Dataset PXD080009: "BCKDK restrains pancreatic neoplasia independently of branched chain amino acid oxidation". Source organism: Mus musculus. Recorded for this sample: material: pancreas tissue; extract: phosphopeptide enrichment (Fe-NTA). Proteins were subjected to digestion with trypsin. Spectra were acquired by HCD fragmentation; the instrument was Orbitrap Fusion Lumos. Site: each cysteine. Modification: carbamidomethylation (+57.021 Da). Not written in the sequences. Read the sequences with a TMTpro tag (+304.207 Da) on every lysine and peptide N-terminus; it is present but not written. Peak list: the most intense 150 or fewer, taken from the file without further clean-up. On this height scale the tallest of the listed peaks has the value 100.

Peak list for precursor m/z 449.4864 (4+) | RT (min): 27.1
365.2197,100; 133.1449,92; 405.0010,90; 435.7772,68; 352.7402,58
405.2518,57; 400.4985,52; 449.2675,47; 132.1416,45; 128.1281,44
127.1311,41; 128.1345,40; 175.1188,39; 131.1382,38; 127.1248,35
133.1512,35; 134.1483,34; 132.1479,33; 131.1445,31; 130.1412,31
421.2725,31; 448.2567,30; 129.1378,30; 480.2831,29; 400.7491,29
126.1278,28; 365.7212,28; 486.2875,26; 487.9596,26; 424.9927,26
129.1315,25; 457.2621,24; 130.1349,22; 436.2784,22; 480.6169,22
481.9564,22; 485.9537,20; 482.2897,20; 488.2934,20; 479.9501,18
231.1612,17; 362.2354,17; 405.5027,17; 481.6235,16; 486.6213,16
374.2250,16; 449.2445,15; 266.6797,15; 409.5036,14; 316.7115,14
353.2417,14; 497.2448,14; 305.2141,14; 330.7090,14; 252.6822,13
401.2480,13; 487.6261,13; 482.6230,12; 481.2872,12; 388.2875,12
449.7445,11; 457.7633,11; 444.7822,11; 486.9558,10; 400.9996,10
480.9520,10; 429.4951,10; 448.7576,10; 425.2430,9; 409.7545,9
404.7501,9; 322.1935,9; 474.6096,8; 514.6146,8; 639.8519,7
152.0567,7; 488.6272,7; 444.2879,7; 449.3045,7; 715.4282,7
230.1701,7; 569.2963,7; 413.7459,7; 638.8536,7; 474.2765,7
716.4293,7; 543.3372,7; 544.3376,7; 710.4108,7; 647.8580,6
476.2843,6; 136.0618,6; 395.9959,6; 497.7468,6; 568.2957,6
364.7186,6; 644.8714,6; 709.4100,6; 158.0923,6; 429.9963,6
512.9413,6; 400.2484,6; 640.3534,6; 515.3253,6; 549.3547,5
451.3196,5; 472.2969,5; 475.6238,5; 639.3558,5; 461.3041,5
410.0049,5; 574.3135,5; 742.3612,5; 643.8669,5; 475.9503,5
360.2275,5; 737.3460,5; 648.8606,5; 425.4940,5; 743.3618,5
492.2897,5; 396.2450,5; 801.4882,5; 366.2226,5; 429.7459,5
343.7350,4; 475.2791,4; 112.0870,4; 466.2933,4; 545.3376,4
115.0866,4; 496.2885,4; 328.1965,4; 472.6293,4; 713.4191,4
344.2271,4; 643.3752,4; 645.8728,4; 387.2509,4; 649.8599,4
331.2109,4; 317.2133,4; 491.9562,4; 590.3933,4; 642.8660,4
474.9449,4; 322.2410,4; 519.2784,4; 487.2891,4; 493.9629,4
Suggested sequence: RAQS(+79.97)PS(+79.97)PKR
Confidence in the match: 99%
Modifications: phosphorylation on S4 and phosphorylation on S6
Molecular formula: C58[13C]14H127N19[15N]4O25P2
Theoretical neutral mass: 1793.9200 Da
Mass error: -1.9 ppm
Share of listed intensity explained: 48%
Bond coverage: 5 of 8
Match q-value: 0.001
From protein: MKIAA3013 protein (Scaf11, Q6ZPE9)
Position in protein: 865-873
Organism: Mus musculus
Precursor neutral mass: 1793.916 Da
Order taken from the database: S4-S6, P7-K8
Peak annotations: 175.1188 -> y1 +R; 352.7402 -> y3++ +PK; 231.1612 -> b1++ +R; 266.6797 -> b2++ +A; 330.7090 -> b3++ +Q; 158.0923 -> y1-NH3; 590.3933 -> y2-NH3; 344.2271 -> y3-NH3++; 387.2509 -> y4-H3PO4++; 435.7772 -> y5-H3PO4++; 519.2784 -> y6-H3PO4++; 515.3253 -> b2-NH3; 322.1935 -> b3-NH3++; 365.2197 -> b4-H3PO4++; 413.7459 -> b5-H3PO4++; 497.2448 -> b6-H3PO4++; 424.9927 -> precursor-H3PO4++++; 112.0870 -> Imm-R-NH3; 305.2141 -> whole tag; 126.1278 -> reporter; 127.1248 -> reporter; 127.1311 -> reporter; 128.1281 -> reporter; 128.1345 -> reporter; 129.1315 -> reporter; 129.1378 -> reporter; 130.1349 -> reporter; 130.1412 -> reporter; 131.1382 -> reporter; 131.1445 -> reporter; 132.1416 -> reporter; 132.1479 -> reporter; 133.1449 -> reporter; 133.1512 -> reporter; 134.1483 -> reporter; 331.2109 -> b3++ M+1; 353.2417 -> y3++ M+1; 365.7212 -> b4-H3PO4++ M+1; 366.2226 -> b4-H3PO4++ M+2; 425.2430 -> precursor-H3PO4++++ M+1; 425.4940 -> precursor-H3PO4++++ M+2; 436.2784 -> y5-H3PO4++ M+1; 497.7468 -> b6-H3PO4++ M+1